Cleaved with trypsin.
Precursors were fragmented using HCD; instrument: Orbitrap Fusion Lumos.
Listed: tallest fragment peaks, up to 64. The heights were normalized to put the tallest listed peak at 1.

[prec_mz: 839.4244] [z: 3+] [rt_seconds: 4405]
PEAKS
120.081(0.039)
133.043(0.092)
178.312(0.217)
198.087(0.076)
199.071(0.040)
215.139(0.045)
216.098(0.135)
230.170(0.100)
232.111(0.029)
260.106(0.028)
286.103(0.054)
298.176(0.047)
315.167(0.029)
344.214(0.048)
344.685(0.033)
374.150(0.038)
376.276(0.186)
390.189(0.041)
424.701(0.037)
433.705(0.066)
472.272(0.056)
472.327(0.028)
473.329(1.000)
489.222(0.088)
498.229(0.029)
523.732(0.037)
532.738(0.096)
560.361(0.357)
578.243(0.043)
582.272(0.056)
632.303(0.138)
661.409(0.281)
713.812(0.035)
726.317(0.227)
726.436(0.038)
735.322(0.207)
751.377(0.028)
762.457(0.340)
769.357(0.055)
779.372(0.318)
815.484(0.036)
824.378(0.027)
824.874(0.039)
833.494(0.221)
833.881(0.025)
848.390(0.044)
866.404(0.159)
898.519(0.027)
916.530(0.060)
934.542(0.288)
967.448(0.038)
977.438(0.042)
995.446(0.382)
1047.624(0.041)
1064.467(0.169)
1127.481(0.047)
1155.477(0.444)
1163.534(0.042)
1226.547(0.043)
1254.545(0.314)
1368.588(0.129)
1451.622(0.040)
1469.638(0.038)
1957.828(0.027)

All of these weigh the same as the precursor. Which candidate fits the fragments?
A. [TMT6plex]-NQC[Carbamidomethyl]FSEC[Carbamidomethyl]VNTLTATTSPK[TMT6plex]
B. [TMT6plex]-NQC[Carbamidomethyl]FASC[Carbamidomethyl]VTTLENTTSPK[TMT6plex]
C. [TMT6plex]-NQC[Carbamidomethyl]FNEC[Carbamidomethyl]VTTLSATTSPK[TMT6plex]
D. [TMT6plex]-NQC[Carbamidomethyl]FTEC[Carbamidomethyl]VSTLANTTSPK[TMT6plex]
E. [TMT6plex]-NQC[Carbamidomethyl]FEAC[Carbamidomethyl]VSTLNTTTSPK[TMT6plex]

A, sequence [TMT6plex]-NQC[Carbamidomethyl]FSEC[Carbamidomethyl]VNTLTATTSPK[TMT6plex]. Matches among the b and y ions: 18 for A, 9 for B, 10 for C, 9 for D and 9 for E.

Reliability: 99%
Fragment ions: 120.081 is imm F, 133.043 is imm C(cam), 198.087 is int NT-H2O, 215.139 is int TL, 216.098 is int NT, 230.170 is intact tag, 232.111 is int C[Carbamidomethyl]V-CO, 260.106 is int C[Carbamidomethyl]V, 315.167 is int VNT, 344.214 is b1, 374.150 is int C[Carbamidomethyl]VN, 376.276 is y1, 472.272 is b2, 473.329 is y2, 560.361 is y3, 632.303 is b3, 661.409 is y4, 751.377 is a4, 762.457 is y5, 779.372 is b4, 815.484 is y6-H2O, 833.494 is y6, 848.390 is b5-H2O, 866.404 is b5, 916.530 is y7-H2O, 934.542 is y7, 967.448 is a6, 977.438 is b6-H2O, 995.446 is b6, 1047.624 is y8, 1127.481 is a7, 1155.477 is b7, 1226.547 is a8, 1254.545 is b8, 1368.588 is b9, 1451.622 is b10-H2O, 1469.638 is b10